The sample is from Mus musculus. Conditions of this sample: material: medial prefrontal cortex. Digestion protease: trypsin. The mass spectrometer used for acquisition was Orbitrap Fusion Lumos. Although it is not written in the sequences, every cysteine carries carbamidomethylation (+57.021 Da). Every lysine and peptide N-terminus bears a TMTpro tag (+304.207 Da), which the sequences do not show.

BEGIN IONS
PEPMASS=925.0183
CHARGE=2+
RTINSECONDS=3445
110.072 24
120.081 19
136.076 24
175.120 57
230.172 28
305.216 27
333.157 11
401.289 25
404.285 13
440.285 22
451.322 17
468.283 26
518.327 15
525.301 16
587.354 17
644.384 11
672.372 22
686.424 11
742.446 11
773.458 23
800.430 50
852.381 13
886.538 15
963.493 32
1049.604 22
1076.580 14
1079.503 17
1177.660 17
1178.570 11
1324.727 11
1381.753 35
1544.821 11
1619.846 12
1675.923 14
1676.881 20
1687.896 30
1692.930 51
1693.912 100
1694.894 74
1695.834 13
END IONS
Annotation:
  175.120 y1
  401.289 y3
  587.354 y5
  686.424 y6
  773.458 y7
  886.538 y8
  1049.604 y9
  1177.660 y10
  1324.727 y11
  1381.753 y12
  468.283 b1
  525.301 b2
  672.372 b3
  800.430 b4
  963.493 b5
  1076.580 b6
  440.285 a1
  333.157 internal-GFQ
  120.081 F immonium
  136.076 Y immonium
  305.216 cleaved tag
What it could be:
  YGFQYISVGELLR	high
Formula: C81[13C]7H134N18[15N]2O23
Calculated mass: 1848.0106 Da
Error: +6.2 ppm
Share of listed intensity explained: 51%
Bond coverage: 10 of 12
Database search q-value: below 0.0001
Source protein: Adenylate kinase isoenzyme 5 (Ak5, Q920P5)
Location: 156-168